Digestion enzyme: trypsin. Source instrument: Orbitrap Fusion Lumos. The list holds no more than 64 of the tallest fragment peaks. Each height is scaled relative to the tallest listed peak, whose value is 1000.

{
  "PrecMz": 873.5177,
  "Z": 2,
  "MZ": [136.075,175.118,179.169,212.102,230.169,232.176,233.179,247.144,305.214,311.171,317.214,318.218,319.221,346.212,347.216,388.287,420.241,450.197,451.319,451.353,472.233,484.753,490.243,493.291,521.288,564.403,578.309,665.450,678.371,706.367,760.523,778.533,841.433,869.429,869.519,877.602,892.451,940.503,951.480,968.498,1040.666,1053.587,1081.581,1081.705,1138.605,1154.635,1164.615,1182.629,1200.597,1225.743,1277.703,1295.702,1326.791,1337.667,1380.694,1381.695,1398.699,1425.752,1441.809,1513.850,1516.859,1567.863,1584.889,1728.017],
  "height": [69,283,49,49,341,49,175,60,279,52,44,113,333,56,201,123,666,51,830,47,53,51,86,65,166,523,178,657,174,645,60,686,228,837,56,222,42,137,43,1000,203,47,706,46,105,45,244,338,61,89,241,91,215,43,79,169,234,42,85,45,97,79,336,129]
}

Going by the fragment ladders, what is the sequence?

With m/z 873.5177 and charge 2+, the precursor has a neutral mass of 1745.021 Da.

y series, read from the C-terminus, starting from water plus a proton (19.018):
y1 451.319: +432.301 = K(+304.21)
y2 564.403: +113.084 = L/I
y3 665.450: +101.047 = T
y4 778.533: +113.083 = L/I
y5 877.602: +99.069 = V
y6 1040.666: +163.064 = Y
y8 1225.743: +185.077 = a gap consistent with A + N, or G + Q
y9 1326.791: +101.048 = T
From the last y ion to the whole peptide (MH+): 419.24 = D with the terminal +304.21

b-ion ladder, read starting at the N-terminus, from a single proton (1.007):
b1 420.241: +419.234 = D with the terminal +304.21
b2 521.288: +101.047 = T
b3 578.309: +57.021 = G
b4 706.367: +128.058 = Q
b5 869.429: +163.062 = Y
b6 968.498: +99.069 = V
b7 1081.581: +113.083 = L/I
b8 1182.629: +101.048 = T
b9 1295.702: +113.073 = L/I
MH+ less water exceeds the last b ion by 432.32, corresponding to K(+304.21)

The sequence assigned to this spectrum is [TMTpro]-DTGQYVLTLK[TMTpro], and its computed mass is 1745.022 Da. These steps cannot tell L from I.

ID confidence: 99%
Peak assignments: 136.075 (immonium Y); 305.214 (tag ion); 420.241 (b1); 450.197 (internal TGQY); 451.319 (y1); 493.291 (a2); 521.288 (b2); 564.403 (y2); 578.309 (b3); 665.450 (y3); 678.371 (a4); 706.367 (b4); 760.523 (y4-H2O); 778.533 (y4); 841.433 (a5); 869.429 (b5); 877.602 (y5); 940.503 (a6); 951.480 (b6-NH3); 968.498 (b6); 1040.666 (y6); 1053.587 (a7); 1081.581 (b7); 1154.635 (a8); 1164.615 (b8-H2O); 1182.629 (b8); 1225.743 (y8); 1277.703 (b9-H2O); 1295.702 (b9); 1326.791 (y9)